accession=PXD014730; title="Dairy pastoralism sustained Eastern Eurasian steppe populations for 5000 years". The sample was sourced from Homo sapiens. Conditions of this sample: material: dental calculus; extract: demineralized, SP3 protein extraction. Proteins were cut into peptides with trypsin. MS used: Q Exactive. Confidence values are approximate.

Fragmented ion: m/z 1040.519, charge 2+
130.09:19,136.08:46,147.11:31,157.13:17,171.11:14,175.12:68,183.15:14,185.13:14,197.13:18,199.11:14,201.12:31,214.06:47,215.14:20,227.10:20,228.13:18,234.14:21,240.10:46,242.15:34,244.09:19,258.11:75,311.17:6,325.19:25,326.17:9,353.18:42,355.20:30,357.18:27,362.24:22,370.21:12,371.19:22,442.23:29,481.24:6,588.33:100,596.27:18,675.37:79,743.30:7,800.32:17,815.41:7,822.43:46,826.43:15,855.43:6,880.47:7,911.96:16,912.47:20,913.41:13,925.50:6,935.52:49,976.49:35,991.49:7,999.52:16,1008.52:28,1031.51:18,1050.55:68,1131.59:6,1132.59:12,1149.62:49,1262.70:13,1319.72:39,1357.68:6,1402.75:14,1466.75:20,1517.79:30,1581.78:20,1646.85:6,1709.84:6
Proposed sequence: EQLQDM(+15.99)GLVDLFSPEKSK (prob. 0.99)
Mods: oxidation on M6; Chemical formula: C90H146N22O32S; Backbone bonds with an ion: 15 of 17; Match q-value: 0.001; Protein: Antithrombin-III (SERPINC1, P01008); Protein positions: 365-382; Stretches of unproven order: E1-Q2, P14-E15
Ion assignments:
| m/z | ion |
|---|---|
| 588.33 | y5 |
| 675.37 | y6 |
| 258.11 | b2 |
| 1050.55 | y9 |
| 1149.62 | y10 |
| 935.52 | y8 |
| 240.10 | b2-18 |
| 822.43 | y7 |
| 353.18 | b3-18 |
| 1319.72 | y12 |
| 242.15 | QL internal |
| 147.11 | y1 |
| 355.20 | PEK internal |
| 1517.79 | y14-64 |
| 442.23 | SPEK internal |
| 1008.52 | precursor-64^2 |
| 357.18 | LQD internal |
| 371.19 | b3 |
| 362.24 | y3 |
| 234.14 | y2 |
| 1581.78 | y14 |
| 912.47 | y16^2+i |
| 1466.75 | y13 |
| 227.10 | PE internal |
| 130.09 | y1-17 |
| 244.09 | QD internal |
| 596.27 | b5-18 |
| 1031.51 | precursor-18^2 |
| 800.32 | b7-18 |
| 911.96 | y16^2 |
| 171.11 | GL internal |
| 199.11 | PE-28 internal |
| 1402.75 | y13-64 |
| 1262.70 | y11 |
| 913.41 | b8-18 |
| 370.21 | QLQ internal |
| 1132.59 | y10-17 |
| 743.30 | b6-18 |
| 855.43 | y15^2 |
| 1131.59 | y10-18 |
| 481.24 | b4-18 |
| 1709.84 | y15 |